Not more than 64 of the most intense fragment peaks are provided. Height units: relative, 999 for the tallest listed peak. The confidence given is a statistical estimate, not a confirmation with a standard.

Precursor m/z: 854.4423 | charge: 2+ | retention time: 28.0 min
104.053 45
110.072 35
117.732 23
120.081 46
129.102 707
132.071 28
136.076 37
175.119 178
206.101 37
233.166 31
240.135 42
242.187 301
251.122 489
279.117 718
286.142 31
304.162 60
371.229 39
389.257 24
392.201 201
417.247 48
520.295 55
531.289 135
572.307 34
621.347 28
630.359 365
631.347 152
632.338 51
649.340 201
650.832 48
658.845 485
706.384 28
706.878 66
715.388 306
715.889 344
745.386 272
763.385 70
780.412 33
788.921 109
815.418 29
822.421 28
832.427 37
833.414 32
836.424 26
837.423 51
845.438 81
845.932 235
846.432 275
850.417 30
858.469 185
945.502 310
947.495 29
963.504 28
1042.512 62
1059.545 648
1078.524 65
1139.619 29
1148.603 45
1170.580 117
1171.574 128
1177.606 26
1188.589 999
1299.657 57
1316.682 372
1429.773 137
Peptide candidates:
* MFLKENSLDVNLER	99%
Mods: none
Precursor mass error: +2.3 ppm
Cleavages seen: 13 of 13
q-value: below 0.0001
Protein: Translation initiation factor 6 (eif6, Q6M156)
Protein positions: 84-97
Species: Methanococcus maripaludis
Measured neutral mass: 1706.870 Da
Order not shown by the fragments: none
Assigned peaks:
175.119,y1
304.162,y2
417.247,y3
531.289,y4
630.359,y5
745.386,y6
858.469,y7
945.502,y8
1059.545,y9
1188.589,y10
1316.682,y11
658.845,y11++
1429.773,y12
715.388,y12++
788.921,y13++
279.117,b2
392.201,b3
520.295,b4
649.340,b5
763.385,b6
850.417,b7
963.504,b8
1078.524,b9
1177.606,b10
1042.512,y9-NH3
1170.580,y10-H2O
1299.657,y11-NH3
706.384,y12-H2O++
706.878,y12-NH3++
780.412,y13-NH3++
251.122,a2
621.347,a5
822.421,a7
845.438,prec-H2O++
845.932,prec-NH3++
242.187,int LK
371.229,int LKE
389.257,int FLK
104.053,immonium M
120.081,immonium F
715.889,y12++ isotope
846.432,prec-NH3++ isotope
1171.574,y10-H2O isotope

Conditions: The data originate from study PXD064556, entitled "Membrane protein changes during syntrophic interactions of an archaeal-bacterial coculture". The study covers Nitratidesulfovibrio vulgaris str. Hildenborough and Methanococcus maripaludis S2. Conditions of this sample: treatment: monoculture; material: whole cells; medium: CCMA medium, anaerobic, 37 °C; time: stationary phase. The protein sample was treated with trypsin for digestion. Setup: Orbitrap Exploris 480, HCD.